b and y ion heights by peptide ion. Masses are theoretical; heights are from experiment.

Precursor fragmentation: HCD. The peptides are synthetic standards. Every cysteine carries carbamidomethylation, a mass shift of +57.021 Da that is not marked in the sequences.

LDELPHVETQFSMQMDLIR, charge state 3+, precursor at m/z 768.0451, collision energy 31
175.119[459] y(1)
229.118[564] b(2)
288.203[177] y(2)
358.161[512] b(3)
401.287[404] y(3)
453.730[60] y(7)++
471.245[61] b(4)
516.314[400] y(4)
581.791[80] b(10)++
647.354[999] y(5)
685.334[56] y(11)++
705.357[95] b(6)
775.413[931] y(6)
804.425[109] b(7)
906.454[599] y(7)
916.445[272] y(15)++
933.468[177] b(8)
993.486[907] y(8)
1034.515[282] b(9)
1140.554[362] y(9)
1162.574[373] b(10)

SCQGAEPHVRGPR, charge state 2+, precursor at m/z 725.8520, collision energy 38
175.119[121] y(1)
248.070[328] b(2)
329.193[227] y(3)
376.129[66] b(3)
409.741[999] y(7)++
433.150[71] b(4)
602.321[99] y(11)++
818.474[319] y(7)
867.341[85] b(8)
1075.576[72] y(10)

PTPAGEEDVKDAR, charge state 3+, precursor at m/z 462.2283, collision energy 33
175.119[62] y(1)
181.095[66] y(3)++
199.108[463] b(2)
245.143[51] y(4)++
246.156[999] y(2)
294.677[296] y(5)++
352.190[26] y(6)++
361.183[190] y(3)
367.198[10] b(4)
416.712[55] y(7)++
424.219[7] b(5)
481.233[30] y(8)++
489.278[164] y(4)
509.744[275] y(9)++
545.262[369] y(10)++
570.264[3] b(11)++
588.346[110] y(5)
593.789[713] y(11)++
644.312[71] y(12)++
682.304[5] b(7)
703.373[93] y(6)
797.331[9] b(8)
832.416[96] y(7)
961.458[31] y(8)
1018.480[189] y(9)
1089.517[138] y(10)

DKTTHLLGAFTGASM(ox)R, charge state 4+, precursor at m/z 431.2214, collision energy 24
173.092[11] b(3)++
175.119[79] y(1)
205.097[79] y(3)++
240.615[104] y(4)++
244.129[25] b(2)
269.126[94] y(5)++
292.145[54] b(5)++
319.650[167] y(6)++
322.154[69] y(2)
348.687[22] b(6)++
395.880[29] b(11)+++
405.229[57] b(7)++
409.186[754] y(3)
433.740[96] b(8)++
446.225[25] b(4)
467.577[19] b(14)+++
469.259[999] b(9)++
480.223[389] y(4)
537.245[914] y(5)
542.793[644] b(10)++
583.283[58] b(5)
593.317[139] b(11)++
621.828[251] b(12)++
638.293[97] y(6)
657.346[39] b(13)++
696.367[38] b(6)
809.452[42] b(7)
937.510[158] b(9)

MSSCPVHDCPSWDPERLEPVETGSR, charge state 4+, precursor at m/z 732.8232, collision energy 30
175.119[20] y(1)
219.080[122] b(2)
306.112[13] b(3)
373.196[15] y(7)++
420.220[59] y(4)
549.263[16] y(5)
572.309[35] y(10)++
685.357[999] y(12)++
742.871[92] y(13)++
745.384[91] y(7)
756.343[118] y(19)+++
821.717[182] y(21)+++
835.910[105] y(14)++
875.060[76] y(22)+++
879.426[44] y(15)++
904.071[119] y(23)+++
927.953[138] y(16)++
933.082[241] y(24)+++
1007.968[102] y(17)++
1065.481[104] y(18)++
1134.011[100] y(19)++
1232.072[61] y(21)++

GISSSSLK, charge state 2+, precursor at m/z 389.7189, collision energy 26
147.113[86] y(1)
171.113[153] b(2)
258.145[15] b(3)
260.197[43] y(2)
347.229[17] y(3)
434.261[47] y(4)
521.293[99] y(5)
608.325[999] y(6)

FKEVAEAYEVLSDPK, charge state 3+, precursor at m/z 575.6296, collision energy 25
147.113[35] y(1)
244.166[999] y(2)
276.171[66] b(2)
280.158[62] y(5)++
329.692[85] y(6)++
352.684[49] b(6)++
359.193[124] y(3)
388.203[119] b(7)++
405.213[40] b(3)
446.225[553] y(4)
469.735[101] b(8)++
475.745[176] y(8)++
504.282[77] b(4)
511.264[34] y(9)++
534.256[289] b(9)++
559.309[951] y(5)
575.319[393] b(5)
583.790[121] b(10)++
640.332[36] b(11)++
658.377[883] y(6)
683.848[32] b(12)++
704.361[242] b(6)
741.362[36] b(13)++
775.398[649] b(7)
787.420[649] y(7)
938.462[289] b(8)
950.483[213] y(8)
1021.520[55] y(9)
1067.504[455] b(9)
1166.573[172] b(10)

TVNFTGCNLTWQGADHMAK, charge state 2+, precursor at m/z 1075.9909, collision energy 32
147.113[113] y(1)
201.123[514] b(2)
315.166[903] b(3)
349.190[169] y(3)
462.235[234] b(4)
486.249[648] y(4)
601.276[280] y(5)
672.313[131] y(6)
729.335[908] y(7)
857.393[319] y(8)
1007.461[221] b(9)
1043.473[882] y(9)
1144.520[999] y(10)
1257.604[331] y(11)
1371.647[429] y(12)
1531.678[167] y(13)
1588.699[846] y(14)
1689.747[604] y(15)
1836.816[196] y(16)

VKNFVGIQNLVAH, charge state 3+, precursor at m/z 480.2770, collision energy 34
156.077[999] y(1)
163.595[1] y(3)++
220.137[15] y(4)++
227.114[881] y(2)
228.171[79] b(2)
245.145[1] b(4)++
277.158[5] y(5)++
323.190[5] b(6)++
326.182[325] y(3)
341.188[20] y(6)++
342.214[46] b(3)
379.732[5] b(7)++
397.730[3] y(7)++
439.266[100] y(4)
443.761[2] b(8)++
475.775[3] y(9)++
489.282[57] b(4)
553.309[140] y(5)
588.350[26] b(5)
645.372[129] b(6)
670.378[9] y(12)++
681.368[54] y(6)
758.456[39] b(7)
794.452[4] y(7)
851.473[23] y(8)
886.515[7] b(8)
950.542[3] y(9)
1000.557[8] b(9)

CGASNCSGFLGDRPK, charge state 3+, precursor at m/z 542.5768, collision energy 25
218.059[155] b(2)
286.661[33] y(5)++
289.096[302] b(3)
343.203[299] y(6)++
400.267[56] y(3)
416.737[146] y(7)++
445.248[64] y(8)++
488.764[129] y(9)++
490.171[60] b(5)
515.294[63] y(4)
568.779[226] y(10)++
572.315[999] y(5)
625.801[251] y(11)++
669.317[930] y(12)++
685.399[563] y(6)
704.836[770] y(13)++
733.346[764] y(14)++
794.256[282] b(8)
832.468[57] y(7)
889.489[269] y(8)
941.324[200] b(9)
976.521[65] y(9)

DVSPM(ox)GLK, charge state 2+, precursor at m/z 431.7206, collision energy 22
147.113[11] y(1)
215.103[363] b(2)
260.197[1] y(2)
281.157[19] y(5)++
302.135[73] b(3)
317.218[17] y(3)
324.673[123] y(6)++
374.207[12] y(7)++
464.254[12] y(4)
546.223[1] b(5)
561.307[240] y(5)
648.339[999] y(6)
716.328[3] b(7)
747.407[1] y(7)

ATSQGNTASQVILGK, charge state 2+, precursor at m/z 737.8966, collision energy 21
147.113[76] y(1)
173.092[136] b(2)
204.134[777] y(2)
260.124[8] b(3)
317.218[724] y(3)
388.183[178] b(4)
430.302[395] y(4)
445.204[96] b(5)
529.371[118] y(5)
559.247[117] b(6)
608.338[321] y(12)++
651.854[999] y(13)++
657.429[91] y(6)
660.295[130] b(7)
702.378[101] y(14)++
731.332[105] b(8)
744.461[414] y(7)
815.499[365] y(8)
818.364[29] b(9)
916.546[299] y(9)
946.422[42] b(10)
1030.589[181] y(10)
1045.491[140] b(11)
1087.611[566] y(11)
1158.575[232] b(12)
1215.669[41] y(12)
1271.659[220] b(13)
1302.701[65] y(13)
1328.680[20] b(14)

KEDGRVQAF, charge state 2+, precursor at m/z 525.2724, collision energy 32
166.086[168] y(1)
237.123[76] y(2)
258.145[39] b(2)
293.651[4] b(5)++
343.185[8] b(6)++
365.182[16] y(3)
373.172[49] b(3)
407.214[129] b(7)++
442.733[139] b(8)++
464.250[8] y(4)
586.294[29] b(5)
620.352[10] y(5)
677.373[369] y(6)
792.400[739] y(7)
813.421[64] b(7)
884.458[41] b(8)
921.442[999] y(8)

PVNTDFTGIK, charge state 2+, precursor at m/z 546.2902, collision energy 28
147.113[132] y(1)
197.128[535] b(2)
260.197[11] y(2)
311.171[134] b(3)
317.218[46] y(3)
412.219[35] b(4)
418.266[40] y(4)
497.764[13] y(9)++
527.246[55] b(5)
565.334[93] y(5)
680.361[96] y(6)
781.409[161] y(7)
832.384[32] b(8)
895.452[999] y(8)
945.468[15] b(9)
994.520[253] y(9)